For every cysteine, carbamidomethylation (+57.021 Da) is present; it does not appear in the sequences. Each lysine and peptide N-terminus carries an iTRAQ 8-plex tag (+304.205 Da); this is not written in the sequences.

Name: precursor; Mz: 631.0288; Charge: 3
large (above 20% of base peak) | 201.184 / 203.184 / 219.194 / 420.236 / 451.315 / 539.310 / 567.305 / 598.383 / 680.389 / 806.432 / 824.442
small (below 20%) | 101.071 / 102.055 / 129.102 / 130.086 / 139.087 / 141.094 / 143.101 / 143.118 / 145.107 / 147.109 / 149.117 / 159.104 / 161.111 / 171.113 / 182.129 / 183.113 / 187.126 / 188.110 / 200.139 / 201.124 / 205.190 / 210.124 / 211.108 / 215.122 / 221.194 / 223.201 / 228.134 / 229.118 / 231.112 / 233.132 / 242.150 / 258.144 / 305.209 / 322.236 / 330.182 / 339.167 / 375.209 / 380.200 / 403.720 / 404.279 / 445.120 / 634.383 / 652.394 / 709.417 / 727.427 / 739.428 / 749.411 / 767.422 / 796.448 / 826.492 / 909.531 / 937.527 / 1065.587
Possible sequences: {"DFLSGIQVEFK": "99%"}
Mods: only the fixed ones | Intensity explained: 70% | Cleavages seen: 10 of 10
Fragment ions:
- 451.315: y1 +K
- 598.383: y2 +F
- 727.427: y3 +E
- 826.492: y4 +V
- 420.236: b1 +D
- 567.305: b2 +F
- 680.389: b3 +L
- 767.422: b4 +S
- 824.442: b5 +G
- 937.527: b6 +I
- 1065.587: b7 +Q
- 709.417: y3-H2O
- 749.411: b4-H2O
- 806.432: b5-H2O
- 539.310: a2
- 652.394: a3
- 739.428: a4
- 796.448: a5
- 909.531: a6
- 143.118: int. GI-CO
- 171.113: int. GI
- 183.113: int. LS-H2O
- 200.139: int. QV-CO
- 201.124: int. LS
- 211.108: int. VE-H2O
- 228.134: int. QV
- 229.118: int. VE
- 242.150: int. IQ
- 258.144: int. LSG
- 101.071: imm. Q
- 102.055: imm. E
- 305.209: cleaved tag

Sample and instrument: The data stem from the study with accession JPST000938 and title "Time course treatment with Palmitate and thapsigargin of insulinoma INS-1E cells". The sample is from Rattus rattus. Sample conditions: material: INS-1E insulinoma cells; strain: INS-1E. The enzyme used for digestion was trypsin. The fragmentation method was HCD, and the measurements were made on LTQ Orbitrap Velos.